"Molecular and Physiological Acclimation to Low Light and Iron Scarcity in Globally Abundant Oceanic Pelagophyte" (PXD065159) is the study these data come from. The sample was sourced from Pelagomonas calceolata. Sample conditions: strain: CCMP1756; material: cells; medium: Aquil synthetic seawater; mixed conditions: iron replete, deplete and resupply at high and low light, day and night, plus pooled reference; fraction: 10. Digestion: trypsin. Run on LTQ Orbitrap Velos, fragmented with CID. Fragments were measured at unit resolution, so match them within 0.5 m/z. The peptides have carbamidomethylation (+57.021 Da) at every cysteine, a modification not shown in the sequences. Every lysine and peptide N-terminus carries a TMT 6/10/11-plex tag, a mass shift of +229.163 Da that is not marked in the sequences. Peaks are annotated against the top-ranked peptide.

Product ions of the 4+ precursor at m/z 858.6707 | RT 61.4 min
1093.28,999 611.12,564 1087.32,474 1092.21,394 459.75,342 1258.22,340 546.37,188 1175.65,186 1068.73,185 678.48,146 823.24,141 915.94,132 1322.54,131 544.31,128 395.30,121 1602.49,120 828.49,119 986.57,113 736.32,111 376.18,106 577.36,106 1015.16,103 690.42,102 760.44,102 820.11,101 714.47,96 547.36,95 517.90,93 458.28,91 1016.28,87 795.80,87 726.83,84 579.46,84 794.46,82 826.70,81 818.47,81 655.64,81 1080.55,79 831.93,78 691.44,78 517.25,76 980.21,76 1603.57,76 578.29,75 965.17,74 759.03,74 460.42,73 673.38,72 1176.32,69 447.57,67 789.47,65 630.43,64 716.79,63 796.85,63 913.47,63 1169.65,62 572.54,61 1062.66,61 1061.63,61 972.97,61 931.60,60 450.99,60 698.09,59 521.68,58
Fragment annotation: 395.30 is y5++, 459.75 is y6++, 517.25 is y7++, 611.12 is y11+++, 655.64 is y9++, 690.42 is y4, 698.09 is y13+++, 736.32 is y14+++, 789.47 is y5, 823.24 is y16+++, 915.94 is y11++, 972.97 is y12++, 1015.16 is y21+++, 1322.54 is b9-H2O or b17++, 1602.49 is b11, 1603.57 is b11 M+1
Candidate sequences:
  CSTLCNTCNFDKYFEDEVTGKR, 0.99
PTMs: only the fixed ones
Molecular formula: C138[13C]12H234N35[15N]3O47S3
Calculated mass: 3430.6564 Da
Intensity explained: 27%
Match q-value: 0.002
Taxon: Pelagomonas calceolata
Precursor neutral mass: 3430.654 Da